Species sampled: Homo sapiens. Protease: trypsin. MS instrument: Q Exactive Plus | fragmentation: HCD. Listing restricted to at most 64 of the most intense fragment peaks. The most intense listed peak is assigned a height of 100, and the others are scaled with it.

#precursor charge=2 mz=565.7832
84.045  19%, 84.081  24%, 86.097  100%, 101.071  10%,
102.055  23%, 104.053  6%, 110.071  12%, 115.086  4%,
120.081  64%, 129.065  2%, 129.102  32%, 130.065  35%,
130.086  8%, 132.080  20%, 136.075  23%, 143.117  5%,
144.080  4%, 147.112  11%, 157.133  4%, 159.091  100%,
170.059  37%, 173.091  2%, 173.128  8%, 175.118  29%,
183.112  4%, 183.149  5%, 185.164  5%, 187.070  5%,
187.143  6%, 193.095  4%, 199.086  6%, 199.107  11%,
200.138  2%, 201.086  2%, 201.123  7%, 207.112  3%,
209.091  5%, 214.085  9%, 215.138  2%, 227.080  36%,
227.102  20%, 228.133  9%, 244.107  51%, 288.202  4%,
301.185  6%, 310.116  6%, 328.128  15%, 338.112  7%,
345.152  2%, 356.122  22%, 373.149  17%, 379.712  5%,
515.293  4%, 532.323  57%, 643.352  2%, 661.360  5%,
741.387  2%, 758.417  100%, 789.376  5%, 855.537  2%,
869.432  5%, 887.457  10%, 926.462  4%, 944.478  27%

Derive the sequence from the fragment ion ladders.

Precursor at m/z 565.7832 and 2+, hence neutral mass 1129.552 Da.

Here is the y series, read from the C-terminus and starting from water plus a proton (19.018):
y1 175.118: +156.100 = R
y2 288.202: +113.084 = L/I
y4 532.323: +244.121 = tentatively F + P, or L/I + M, order unknown
y5 661.360: +129.037 = E
y6 758.417: +97.057 = P
y7 887.457: +129.040 = E
y8 944.478: +57.021 = G
Whole peptide (MH+) minus the last y ion: 186.08 = W

b ions, from the N-terminus, starting at a proton (1.007):
b2 244.107: +243.100 = tentatively D + Q, or E + N, or G + W, order unknown
b3 373.149: +129.042 = E

That gives WGEPE<244.121>LR; these steps do not settle the rest. L is written for L/I.

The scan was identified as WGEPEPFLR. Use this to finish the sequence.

244.121 Da is PF, whose residues add up to 244.121.
The peptide's calculated mass is 1129.556 Da.

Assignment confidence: firm
Fragment ions: 84.045 is imm. E-18; 86.097 is imm. L/I; 102.055 is imm. E; 120.081 is imm. F; 159.091 is imm. W; 175.118 is y1; 187.070 is GE internal; 199.107 is EP-28 internal; 209.091 is EP-18 internal; 227.102 is EP internal; 244.107 is b2; 288.202 is y2; 345.152 is a3; 373.149 is b3; 379.712 is y6^2+; 515.293 is y4-17; 532.323 is y4; 643.352 is y5-18; 661.360 is y5; 741.387 is y6-17; 758.417 is y6; 887.457 is y7; 926.462 is y8-18; 944.478 is y8